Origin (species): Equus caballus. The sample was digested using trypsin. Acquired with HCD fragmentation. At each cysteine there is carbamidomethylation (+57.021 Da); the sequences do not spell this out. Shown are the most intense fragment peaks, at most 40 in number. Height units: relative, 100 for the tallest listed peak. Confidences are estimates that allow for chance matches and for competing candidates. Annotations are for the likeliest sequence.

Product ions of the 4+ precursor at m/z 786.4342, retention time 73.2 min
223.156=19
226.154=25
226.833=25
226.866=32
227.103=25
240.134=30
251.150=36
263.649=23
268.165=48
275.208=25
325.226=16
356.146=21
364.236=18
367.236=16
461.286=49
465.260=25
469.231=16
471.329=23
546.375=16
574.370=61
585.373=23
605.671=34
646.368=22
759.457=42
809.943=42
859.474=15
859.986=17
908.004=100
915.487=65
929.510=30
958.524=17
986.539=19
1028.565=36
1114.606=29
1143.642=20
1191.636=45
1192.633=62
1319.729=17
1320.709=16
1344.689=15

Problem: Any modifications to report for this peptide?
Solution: No modification to report.

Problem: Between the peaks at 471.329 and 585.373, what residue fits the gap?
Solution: The spacing comes out at 114.044. That corresponds to asparagine (N), residue mass 114.043.

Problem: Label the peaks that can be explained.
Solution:
  275.208 y(2)
  471.329 y(4)
  585.373 y(5)
  915.487 y(9)
  1028.565 y(10)
  1191.636 y(11)
  1319.729 y(12)
  809.943 y(15)²⁺
  859.474 y(16)²⁺
  908.004 y(17)²⁺
  605.671 y(17)³⁺
  958.524 y(18)²⁺
  1192.633 y(22)²⁺
  986.539 y(27)³⁺
  646.368 b(6)
  759.457 b(7)
  1114.606 b(10)
  223.156 LH-CO internal
  227.103 PE internal
  251.150 LH internal
  268.165 PVA internal
  325.226 PVK internal
  356.146 PEE internal
  364.236 ILH internal
  367.236 PVAV internal
  461.286 PILH internal
  469.231 IPEE internal
  574.370 PILHI internal

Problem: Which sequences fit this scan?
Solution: ANPILHIPEELTPVAVEKYLGGTDNPVKK
Posterior probability: 0.99

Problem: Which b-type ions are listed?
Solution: b6, b7 and b10.